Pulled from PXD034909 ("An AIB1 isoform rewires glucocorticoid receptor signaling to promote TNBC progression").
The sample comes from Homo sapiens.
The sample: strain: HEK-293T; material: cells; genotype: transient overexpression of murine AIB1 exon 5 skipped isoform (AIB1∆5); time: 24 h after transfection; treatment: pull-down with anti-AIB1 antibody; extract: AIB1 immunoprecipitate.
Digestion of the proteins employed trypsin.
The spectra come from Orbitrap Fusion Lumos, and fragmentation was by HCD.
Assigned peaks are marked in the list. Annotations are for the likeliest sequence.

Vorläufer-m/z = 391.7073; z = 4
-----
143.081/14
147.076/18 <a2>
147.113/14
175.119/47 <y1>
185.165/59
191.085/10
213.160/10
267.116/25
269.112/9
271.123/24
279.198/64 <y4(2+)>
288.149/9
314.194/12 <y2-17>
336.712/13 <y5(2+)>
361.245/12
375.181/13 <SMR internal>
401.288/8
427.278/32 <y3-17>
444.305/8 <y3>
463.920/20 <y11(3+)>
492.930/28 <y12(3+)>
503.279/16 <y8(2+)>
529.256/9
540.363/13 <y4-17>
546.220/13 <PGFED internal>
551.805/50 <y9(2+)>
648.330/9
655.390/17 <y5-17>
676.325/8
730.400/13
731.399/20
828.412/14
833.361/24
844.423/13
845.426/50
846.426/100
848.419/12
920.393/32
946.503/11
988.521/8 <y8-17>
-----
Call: SSMRPGFEDIIRR
Est. probability: 0.99
Monoisotopic mass: 1562.7987 Da; Error: +0.9 ppm; Intensity explained: 42%; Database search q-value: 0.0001; Protein match: Nuclear receptor coactivator 3 (NCOA3, Q9Y6Q9); Position in protein: 287-299; Species: Homo sapiens; Neutral mass: 1562.800 Da; Stretches of unproven order: M3-R4, G6-E8, I11-R12